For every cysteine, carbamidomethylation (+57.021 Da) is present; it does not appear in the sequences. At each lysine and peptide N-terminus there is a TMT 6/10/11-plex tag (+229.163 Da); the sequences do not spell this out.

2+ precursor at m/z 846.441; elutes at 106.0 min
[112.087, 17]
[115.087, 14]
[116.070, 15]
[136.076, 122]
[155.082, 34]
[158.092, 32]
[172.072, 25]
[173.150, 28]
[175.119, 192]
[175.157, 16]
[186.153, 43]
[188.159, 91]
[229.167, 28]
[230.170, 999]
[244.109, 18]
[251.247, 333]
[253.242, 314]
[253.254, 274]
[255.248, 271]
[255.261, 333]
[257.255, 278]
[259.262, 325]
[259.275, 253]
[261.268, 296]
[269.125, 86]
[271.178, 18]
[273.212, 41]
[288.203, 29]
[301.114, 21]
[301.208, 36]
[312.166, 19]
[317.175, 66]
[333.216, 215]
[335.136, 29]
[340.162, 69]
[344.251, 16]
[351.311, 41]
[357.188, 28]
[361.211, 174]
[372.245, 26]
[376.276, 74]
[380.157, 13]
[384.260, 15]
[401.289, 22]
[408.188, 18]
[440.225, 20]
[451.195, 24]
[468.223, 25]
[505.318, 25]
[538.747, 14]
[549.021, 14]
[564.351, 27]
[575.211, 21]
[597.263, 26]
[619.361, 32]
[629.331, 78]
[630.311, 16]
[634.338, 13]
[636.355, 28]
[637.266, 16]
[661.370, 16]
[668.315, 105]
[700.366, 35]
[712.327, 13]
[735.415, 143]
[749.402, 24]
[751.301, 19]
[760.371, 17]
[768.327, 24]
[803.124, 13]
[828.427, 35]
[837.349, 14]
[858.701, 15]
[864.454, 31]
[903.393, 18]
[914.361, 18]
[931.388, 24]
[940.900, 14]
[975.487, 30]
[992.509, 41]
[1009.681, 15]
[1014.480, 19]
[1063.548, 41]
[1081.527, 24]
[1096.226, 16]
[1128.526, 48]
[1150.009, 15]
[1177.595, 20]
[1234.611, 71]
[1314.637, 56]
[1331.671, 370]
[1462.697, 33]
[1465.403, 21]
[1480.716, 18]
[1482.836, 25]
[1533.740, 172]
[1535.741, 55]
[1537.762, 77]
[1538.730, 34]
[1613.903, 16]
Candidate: MPGNAQEGNYILR
Estimated confidence: near certain, 99%
Modifications: only the fixed ones | Molecular formula: C70[13C]4H119N20[15N]O22S | Calculated monoisotopic mass: 1690.8664 Da | Explained intensity: 42% | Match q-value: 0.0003 | Protein's organism: Mytilus galloprovincialis | Precursor neutral mass: 1690.867 Da
Annotated peaks: y1 at 175.12; y2 at 288.20; y3 at 401.29; y4 at 564.35; y6 at 735.42; y7 at 864.45; y8 at 992.51; y9 at 1063.55; y10 at 1177.60; y11 at 1234.61; y12 at 1331.67; b1 at 361.21; b4 at 629.33; b5 at 700.37; b6 at 828.43; b8 at 1014.48; b9 at 1128.53; y1-NH3 at 158.09; y2-NH3 at 271.18; y3-NH3 at 384.26; y5-NH3 at 661.37; y8-NH3 at 975.49; y12-NH3 at 1314.64; a1 at 333.22; int. PGN at 269.13; int. EGN at 301.11; int. GNY at 335.14; int. PGNA at 340.16; int. PGNAQ at 468.22; int. PGNAQE at 597.26; immonium R-NH3 at 112.09; immonium Y at 136.08; whole tag at 230.17

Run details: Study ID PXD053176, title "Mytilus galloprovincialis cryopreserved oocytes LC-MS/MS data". Sample source (organism): Mytilus galloprovincialis. Protein extraction, acetone precipitation, TCEP reduction, iodoacetamide alkylation, trypsin digestion, TMT10plex labelling, multiplexing and pre-fractionation into 8 fractions; LC-ESI-MS/MS on an LTQ Orbitrap Elite. Sample conditions: material: oocytes; multiplexed conditions: seawater control, DMSO 1.5 M, ethylene glycol 1.5 M, each cryoprotectant with flash freezing or monitored slow freezing; fraction: 4. The protein sample was treated with trypsin for digestion. Note that the instrument was LTQ Orbitrap Elite.